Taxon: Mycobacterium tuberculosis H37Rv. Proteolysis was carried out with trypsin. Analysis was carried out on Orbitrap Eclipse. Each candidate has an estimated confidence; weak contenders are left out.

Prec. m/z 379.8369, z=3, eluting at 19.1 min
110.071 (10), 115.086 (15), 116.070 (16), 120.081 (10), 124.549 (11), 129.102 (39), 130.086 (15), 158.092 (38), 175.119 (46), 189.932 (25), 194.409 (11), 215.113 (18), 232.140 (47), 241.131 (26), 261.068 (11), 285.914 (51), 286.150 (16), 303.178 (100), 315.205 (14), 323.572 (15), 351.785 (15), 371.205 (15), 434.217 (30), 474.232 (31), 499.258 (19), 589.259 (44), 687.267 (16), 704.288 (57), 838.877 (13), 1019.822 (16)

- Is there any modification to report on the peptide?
  No, there is none to report.

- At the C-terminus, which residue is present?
  R = arginine.

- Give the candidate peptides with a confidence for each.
  RTTDDDMAGR - very high

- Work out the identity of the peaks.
  y1-NH3+ (158.092), y1+ (175.119), y2-NH3+ (215.113), y2+ (232.140), b2-NH3+ (241.131), y3-NH3+ (286.150), y3+ (303.178), y4+ (434.217), b4+ (474.232), b5+ (589.259), b6-NH3+ (687.267), b6+ (704.288)

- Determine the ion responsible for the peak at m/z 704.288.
  Ion b6+ is the peak at m/z 704.288: the first 6 residues (RTTDDD), charge 1+.

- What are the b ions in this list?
  b4, b5 and b6.